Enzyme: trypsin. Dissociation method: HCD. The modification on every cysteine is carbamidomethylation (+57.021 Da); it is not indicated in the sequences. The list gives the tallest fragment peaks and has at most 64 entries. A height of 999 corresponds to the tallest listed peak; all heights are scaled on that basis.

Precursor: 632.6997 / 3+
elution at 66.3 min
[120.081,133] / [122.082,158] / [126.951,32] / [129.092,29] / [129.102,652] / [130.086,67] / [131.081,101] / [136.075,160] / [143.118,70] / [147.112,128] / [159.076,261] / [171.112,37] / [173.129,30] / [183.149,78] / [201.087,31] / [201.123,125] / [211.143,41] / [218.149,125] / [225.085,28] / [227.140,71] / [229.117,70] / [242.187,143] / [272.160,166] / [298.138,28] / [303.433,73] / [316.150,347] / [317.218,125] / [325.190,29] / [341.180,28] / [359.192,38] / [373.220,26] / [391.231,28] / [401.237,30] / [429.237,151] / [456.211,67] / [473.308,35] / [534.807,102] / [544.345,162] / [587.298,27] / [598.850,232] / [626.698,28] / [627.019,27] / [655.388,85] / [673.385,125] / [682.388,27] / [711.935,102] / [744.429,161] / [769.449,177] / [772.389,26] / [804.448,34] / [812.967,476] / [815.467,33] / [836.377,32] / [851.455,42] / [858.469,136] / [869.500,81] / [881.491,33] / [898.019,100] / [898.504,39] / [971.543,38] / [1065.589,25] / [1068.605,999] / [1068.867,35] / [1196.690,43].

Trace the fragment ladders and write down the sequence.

For precursor m/z 632.6997 and charge 3+: neutral mass 1895.077 Da.

Take water plus a proton (19.018) as the start and read the y series from the C-terminus:
y1 147.112: +128.094 = K
y2 218.149: +71.037 = A
y3 317.218: +99.069 = V
y? 473.308: +156.090 = a gap consistent with R, or G + V
y? 544.345: +71.037 = A
y? 673.385: +129.040 = E
y? 744.429: +71.044 = A
y? 858.469: +114.040 = N
y? 971.543: +113.074 = L/I
y? 1068.605: +97.062 = P
y? 1196.690: +128.085 = K
How far from the last y ion to MH+? 699.39 = a gap, not read here

Beginning at a proton (1.007), read the b ions from the N-terminus:
b2 159.076: +158.069 = a gap consistent with A + S, or G + T
b3 272.160: +113.084 = L/I
b4 359.192: +87.032 = S
b6 587.298: +228.106 = a gap consistent with D + L/I, or E + V, or M + P

The complement of y 1196.690 lies 113.10 from b 587.298: L/I

Result: <gap 158.069>LS<gap 228.106>LKPLNAEA<gap 156.090>VAK, incomplete where a mass is shown. L stands for leucine or isoleucine, which have the same mass.

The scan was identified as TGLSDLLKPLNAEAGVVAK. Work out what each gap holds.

158.069 = TG (calculated 158.069)
228.106 = DL (calculated 228.111)
156.090 = GV (calculated 156.090)
The peptide's calculated mass is 1895.073 Da.

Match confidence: almost certain, 99%
Ions assigned:
y11 1068.61
y1-18 129.10
y16^2+ 812.97
internal LSD 316.15
b2 159.08
y12^2+ 598.85
y15^2+ 769.45
b3 272.16
y6 544.35
y8 744.43
internal LSDL 429.24
internal LK 242.19
y9 858.47
y1 147.11
y7 673.39
y2-17 201.12
y2 218.15
y3 317.22
y14^2+ 711.94
y11^2+ 534.81
a2 131.08
y18^2+ 898.02
y13^2+ 655.39
y17^2+ 869.50
internal PL-28 183.15
internal DL 229.12
internal GL-28 143.12
b5-18 456.21
y1-17 130.09
y12 1196.69
internal PL 211.14
y10 971.54
b4 359.19
internal GL 171.11
y5 473.31
y16-17^2+ 804.45
internal AE 201.09
b4-18 341.18
prec-18^3+ 626.70
internal LSD-18 298.14
prec-17^3+ 627.02
b6 587.30